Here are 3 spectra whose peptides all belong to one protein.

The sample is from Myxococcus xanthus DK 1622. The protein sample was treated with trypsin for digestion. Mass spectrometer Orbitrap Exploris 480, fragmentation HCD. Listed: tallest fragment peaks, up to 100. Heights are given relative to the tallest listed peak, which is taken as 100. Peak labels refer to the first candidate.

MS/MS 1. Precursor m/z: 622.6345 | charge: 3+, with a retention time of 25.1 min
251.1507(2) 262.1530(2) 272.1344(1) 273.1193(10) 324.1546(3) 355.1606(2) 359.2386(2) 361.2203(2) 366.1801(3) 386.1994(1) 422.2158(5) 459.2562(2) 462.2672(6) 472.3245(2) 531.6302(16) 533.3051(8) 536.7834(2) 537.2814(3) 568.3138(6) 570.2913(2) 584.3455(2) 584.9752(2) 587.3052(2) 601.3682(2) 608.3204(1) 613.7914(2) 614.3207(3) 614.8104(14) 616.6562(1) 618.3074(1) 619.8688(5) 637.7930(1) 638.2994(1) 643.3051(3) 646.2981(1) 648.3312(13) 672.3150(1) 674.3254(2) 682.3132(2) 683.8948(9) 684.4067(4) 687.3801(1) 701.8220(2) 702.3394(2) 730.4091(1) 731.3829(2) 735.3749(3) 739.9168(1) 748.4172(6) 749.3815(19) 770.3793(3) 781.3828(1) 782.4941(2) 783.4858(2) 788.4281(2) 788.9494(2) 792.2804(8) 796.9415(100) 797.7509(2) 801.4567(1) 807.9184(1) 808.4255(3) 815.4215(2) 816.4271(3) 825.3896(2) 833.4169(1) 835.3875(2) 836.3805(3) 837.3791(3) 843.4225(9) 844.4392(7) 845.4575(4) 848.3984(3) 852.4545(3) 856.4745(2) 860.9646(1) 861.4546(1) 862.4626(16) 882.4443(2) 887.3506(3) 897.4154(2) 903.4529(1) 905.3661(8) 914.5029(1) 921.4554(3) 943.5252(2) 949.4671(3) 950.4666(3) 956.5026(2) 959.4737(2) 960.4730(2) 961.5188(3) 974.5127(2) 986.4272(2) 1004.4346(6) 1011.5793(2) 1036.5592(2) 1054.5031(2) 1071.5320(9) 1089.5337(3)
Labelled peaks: y(2) +SR 262.1530; y(3) +V 361.2203; y(4) +T 462.2672; y(5) +A 533.3051; y(6) +D 648.3312; y(7) +T 749.3815; y(8) +L 862.4626; b(8) 792.2804; b(9) +L 905.3661; b(10) +V 1004.4346; y(9)-H2O 943.5252; y(13)-NH3++ 702.3394; b(9)-H2O 887.3506; b(10)-H2O 986.4272
Leading candidate: VGSDSAC[Carbamidomethyl]DLVLTDATVSR [99%]
Likely also present: RDELESLLDR [z=2] - b(2) 272.1344; b(5) 643.3051; b(7) 843.4225; b(8) 956.5026; y(8) 974.5127; b(9) 1071.5320

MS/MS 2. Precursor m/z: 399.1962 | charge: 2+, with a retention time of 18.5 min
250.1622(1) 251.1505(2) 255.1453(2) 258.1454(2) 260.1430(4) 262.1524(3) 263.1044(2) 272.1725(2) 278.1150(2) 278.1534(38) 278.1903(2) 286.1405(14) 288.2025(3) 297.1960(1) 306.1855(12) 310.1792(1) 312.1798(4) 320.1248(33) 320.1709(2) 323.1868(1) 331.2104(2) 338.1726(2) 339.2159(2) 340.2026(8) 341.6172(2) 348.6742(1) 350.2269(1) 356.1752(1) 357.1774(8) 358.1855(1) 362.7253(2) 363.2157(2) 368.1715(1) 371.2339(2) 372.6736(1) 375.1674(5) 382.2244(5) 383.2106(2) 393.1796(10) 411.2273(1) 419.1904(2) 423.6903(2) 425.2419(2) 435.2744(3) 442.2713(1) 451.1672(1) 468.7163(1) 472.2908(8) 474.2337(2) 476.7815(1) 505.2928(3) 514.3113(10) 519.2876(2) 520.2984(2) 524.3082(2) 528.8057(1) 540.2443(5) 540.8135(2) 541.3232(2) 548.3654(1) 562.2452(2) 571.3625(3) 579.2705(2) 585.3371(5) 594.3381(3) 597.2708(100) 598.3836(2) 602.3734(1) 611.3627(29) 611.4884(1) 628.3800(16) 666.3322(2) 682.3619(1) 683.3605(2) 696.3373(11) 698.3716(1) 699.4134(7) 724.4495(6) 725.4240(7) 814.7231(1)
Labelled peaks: y(2) +MK 278.1534; y(3) +D 393.1796; y(4) +F 540.2443; y(5) +G 597.2708; y(6) +V 696.3373; y(6)++ 348.6742; b(3) +TVG 258.1454; y(2)-H2O 260.1430; y(3)-H2O 375.1674; internal GFD 320.1248; internal VGFD 419.1904; internal GFDM 451.1672
Leading candidate: TVGFDMK [99%]

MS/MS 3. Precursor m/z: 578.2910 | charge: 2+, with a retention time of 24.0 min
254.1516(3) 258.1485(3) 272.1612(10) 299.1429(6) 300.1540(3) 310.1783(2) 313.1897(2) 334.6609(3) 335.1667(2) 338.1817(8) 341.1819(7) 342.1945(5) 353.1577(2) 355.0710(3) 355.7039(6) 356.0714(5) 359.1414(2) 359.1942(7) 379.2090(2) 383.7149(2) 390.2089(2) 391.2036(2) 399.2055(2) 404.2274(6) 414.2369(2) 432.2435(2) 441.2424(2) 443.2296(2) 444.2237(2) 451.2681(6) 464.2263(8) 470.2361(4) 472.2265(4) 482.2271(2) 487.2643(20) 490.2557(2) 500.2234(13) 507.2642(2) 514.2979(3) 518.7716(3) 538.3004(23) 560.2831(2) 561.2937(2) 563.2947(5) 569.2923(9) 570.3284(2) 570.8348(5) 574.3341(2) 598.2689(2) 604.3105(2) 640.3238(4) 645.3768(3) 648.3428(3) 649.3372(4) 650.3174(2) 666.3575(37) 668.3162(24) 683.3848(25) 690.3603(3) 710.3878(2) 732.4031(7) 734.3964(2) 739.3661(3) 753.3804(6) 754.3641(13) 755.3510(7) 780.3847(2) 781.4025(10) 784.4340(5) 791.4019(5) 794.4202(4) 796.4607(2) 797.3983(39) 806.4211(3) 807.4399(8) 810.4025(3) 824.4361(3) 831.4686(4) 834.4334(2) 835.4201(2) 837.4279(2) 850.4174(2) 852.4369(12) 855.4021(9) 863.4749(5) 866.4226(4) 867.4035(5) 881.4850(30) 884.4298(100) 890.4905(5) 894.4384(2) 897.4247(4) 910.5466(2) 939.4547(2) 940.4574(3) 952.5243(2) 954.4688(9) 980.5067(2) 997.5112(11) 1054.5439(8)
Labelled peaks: y(2) +YR 338.1817; y(3) +L 451.2681; y(4) +S 538.3004; y(5) +Q 666.3575; y(6) +M 797.3983; y(6)++ 399.2055; y(7) +S 884.4298; y(8) +L 997.5112; y(9) +G 1054.5439; b(3) +TGL 272.1612; b(4) +S 359.1942; y(5)-H2O 648.3428; y(5)-NH3 649.3372; y(7)-H2O 866.4226; y(7)-NH3 867.4035; y(8)-H2O++ 490.2557; y(9)-H2O++ 518.7716; b(3)-H2O 254.1516; b(4)-H2O 341.1819; b(5)-H2O 472.2265; prec-H2O++ 569.2923
Leading candidate: TGLSMQSLYR [90%]
Likely also present: HSGAFPALAPTPVPGASR [z=3] - b(4) 353.1577; y(4) 390.2089; y(5) 487.2643; b(5) 500.2234; b(7) 668.3162; y(7) 683.3848; b(8) 781.4025; y(8) 784.4340; b(9) 852.4369; y(9) 881.4850; y(10) 952.5243

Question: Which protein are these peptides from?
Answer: Sigma-54 dependent transcriptional regulator, Fis family (MXAN_4899, Q1D2R7).

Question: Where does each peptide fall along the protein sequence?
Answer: VGSDSACDLVLTDATVSR (49-66), TVGFDMK (418-424), TGLSMQSLYR (430-439).

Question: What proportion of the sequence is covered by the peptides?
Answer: Residue count: 35 covered of 459 total (8%).